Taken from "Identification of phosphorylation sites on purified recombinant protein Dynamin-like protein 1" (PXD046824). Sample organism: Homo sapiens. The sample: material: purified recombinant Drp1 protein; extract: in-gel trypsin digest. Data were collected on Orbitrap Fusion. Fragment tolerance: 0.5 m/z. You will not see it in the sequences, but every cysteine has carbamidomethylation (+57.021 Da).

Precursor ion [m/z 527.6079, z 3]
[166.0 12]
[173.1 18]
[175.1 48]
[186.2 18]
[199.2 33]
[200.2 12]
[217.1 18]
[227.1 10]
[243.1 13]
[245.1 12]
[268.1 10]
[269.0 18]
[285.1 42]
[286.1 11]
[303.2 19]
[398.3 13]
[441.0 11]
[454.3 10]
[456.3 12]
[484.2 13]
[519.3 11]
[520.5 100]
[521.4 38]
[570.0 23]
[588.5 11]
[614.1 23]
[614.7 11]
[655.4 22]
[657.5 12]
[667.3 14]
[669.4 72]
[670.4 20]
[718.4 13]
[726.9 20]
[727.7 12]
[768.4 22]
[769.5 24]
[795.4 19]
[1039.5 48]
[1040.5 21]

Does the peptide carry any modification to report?
Yes, list phosphorylation on Y1.

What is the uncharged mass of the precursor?
It is 1579.802 Da, since (m/z − 1.00728) × 3 gives that value.

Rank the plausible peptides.
Y[Phospho]ALLEIPSDKVPR
Conf.: fairly confident
Competing matches: none close

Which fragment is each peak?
[(175.1, "y1"), (186.2, "y3(2+)"), (441.0, "b7(2+)"), (456.3, "y8(2+)"), (484.2, "b8(2+)"), (520.5, "y9(2+)"), (655.4, "b11(2+)"), (669.4, "y12(2+)")]